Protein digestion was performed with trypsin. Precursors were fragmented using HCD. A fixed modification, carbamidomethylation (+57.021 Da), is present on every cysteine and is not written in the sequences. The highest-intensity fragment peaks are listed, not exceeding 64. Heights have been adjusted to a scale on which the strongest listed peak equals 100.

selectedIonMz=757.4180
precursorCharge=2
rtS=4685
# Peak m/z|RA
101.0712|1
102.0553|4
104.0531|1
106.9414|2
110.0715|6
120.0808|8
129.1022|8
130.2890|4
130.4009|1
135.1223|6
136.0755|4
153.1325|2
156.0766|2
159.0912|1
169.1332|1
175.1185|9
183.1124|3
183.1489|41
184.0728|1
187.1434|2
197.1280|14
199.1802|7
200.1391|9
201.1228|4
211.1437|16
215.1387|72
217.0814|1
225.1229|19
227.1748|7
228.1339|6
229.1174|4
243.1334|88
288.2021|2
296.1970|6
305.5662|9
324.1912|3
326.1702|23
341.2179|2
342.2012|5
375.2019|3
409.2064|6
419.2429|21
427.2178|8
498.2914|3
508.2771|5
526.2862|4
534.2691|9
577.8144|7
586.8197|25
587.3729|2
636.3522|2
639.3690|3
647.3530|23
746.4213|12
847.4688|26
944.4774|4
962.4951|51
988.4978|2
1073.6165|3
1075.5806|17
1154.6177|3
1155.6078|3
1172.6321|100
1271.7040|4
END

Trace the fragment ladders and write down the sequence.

Given a precursor m/z of 757.4180 and a charge of 2+, the neutral mass equals 1512.821 Da.

Here is the y series, read from the C-terminus and starting from water plus a proton (19.018):
y1 175.1185: +156.1007 = R
y2 288.2021: +113.0836 = L/I
y3 419.2429: +131.0408 = M
y4 534.2691: +115.0262 = D
y5 647.3530: +113.0839 = L/I
y6 746.4213: +99.0683 = V
y7 847.4688: +101.0475 = T
y8 962.4951: +115.0263 = D
y9 1075.5806: +113.0855 = L/I
y10 1172.6321: +97.0515 = P
y11 1271.7040: +99.0719 = V
Step from the last y ion to MH+: 242.12 = a mass that would fit E + L/I, or K + N

b series read N-terminus first; origin at a proton (1.007):
b2 243.1334: +242.1261 = a mass that would fit E + L/I, or K + N
b3 342.2012: +99.0678 = V

Combined: [242.1261]VPLDTVLDMLR. These steps give only the mass of each gap. Read L as L or I.

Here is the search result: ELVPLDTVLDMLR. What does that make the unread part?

EL accounts for the 242.1261 gap (calc. 242.127).
The peptide's calculated mass is 1512.822 Da.

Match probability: 99%
Fragment annotation:
a(1): 102.0553
imm(M): 104.0531
VP-CO internal: 169.1332
y(1): 175.1185
TV-H2O internal: 183.1124
PL-CO internal: 183.1489
VP internal: 197.1280
TV internal: 201.1228
PL internal: 211.1437
a(2): 215.1387
DT internal: 217.0814
b(2)-H2O: 225.1229
LD internal: 229.1174
b(2): 243.1334
y(2): 288.2021
b(3)-H2O: 324.1912
PLD internal: 326.1702
b(3): 342.2012
y(3): 419.2429
PLDT internal: 427.2178
PLDTV internal: 526.2862
y(4): 534.2691
y(10)-H2O(2+): 577.8144
y(10)(2+): 586.8197
y(11)(2+): 636.3522
PLDTVL internal: 639.3690
y(5): 647.3530
y(6): 746.4213
y(7): 847.4688
y(8)-H2O: 944.4774
y(8): 962.4951
y(9): 1075.5806
y(10)-H2O: 1154.6177
y(10)-NH3: 1155.6078
y(10): 1172.6321
y(11): 1271.7040